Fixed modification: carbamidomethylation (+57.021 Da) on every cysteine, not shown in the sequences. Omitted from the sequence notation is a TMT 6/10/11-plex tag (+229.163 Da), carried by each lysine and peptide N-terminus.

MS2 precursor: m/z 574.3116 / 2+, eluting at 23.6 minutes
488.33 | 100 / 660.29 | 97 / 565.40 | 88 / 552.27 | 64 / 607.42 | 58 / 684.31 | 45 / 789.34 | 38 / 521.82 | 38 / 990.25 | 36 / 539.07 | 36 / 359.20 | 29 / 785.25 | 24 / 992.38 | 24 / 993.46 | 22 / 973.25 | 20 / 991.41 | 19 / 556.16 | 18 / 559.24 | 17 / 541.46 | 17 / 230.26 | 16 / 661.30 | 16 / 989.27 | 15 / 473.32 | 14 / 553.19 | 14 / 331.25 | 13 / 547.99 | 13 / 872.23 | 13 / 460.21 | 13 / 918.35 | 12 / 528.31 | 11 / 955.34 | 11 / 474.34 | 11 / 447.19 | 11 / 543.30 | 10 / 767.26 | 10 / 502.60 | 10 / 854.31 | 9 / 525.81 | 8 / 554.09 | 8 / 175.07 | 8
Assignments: b2 (488.33) | y6 (660.29) | parent-H2O 2+ (565.40) | b4 (684.31) | y7 (789.34) | b1 (359.20) | b5 (785.25) | b7 (973.25) | y6 isotope (661.30) | a1 (331.25) | b6 (872.23) | a2 (460.21) | b7-H2O (955.34) | y4-NH3 (447.19) | b5-H2O (767.26) | b6-H2O (854.31) | y1 (175.07)
First choice: EEPVTSTR
Reliability: near certain, 99%
Modified residues: only the fixed ones; Calculated mass: 1146.6084 Da; Precursor error: +0.3 ppm; Share of listed intensity explained: 53%; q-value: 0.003; Residues whose order the peaks leave open: P3-V4

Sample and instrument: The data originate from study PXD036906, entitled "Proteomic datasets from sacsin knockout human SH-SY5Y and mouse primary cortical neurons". Derived from Mus musculus. Digested with trypsin. The peptide ions were fragmented by CID. Low-resolution MS/MS; allow 0.5 m/z on fragment masses.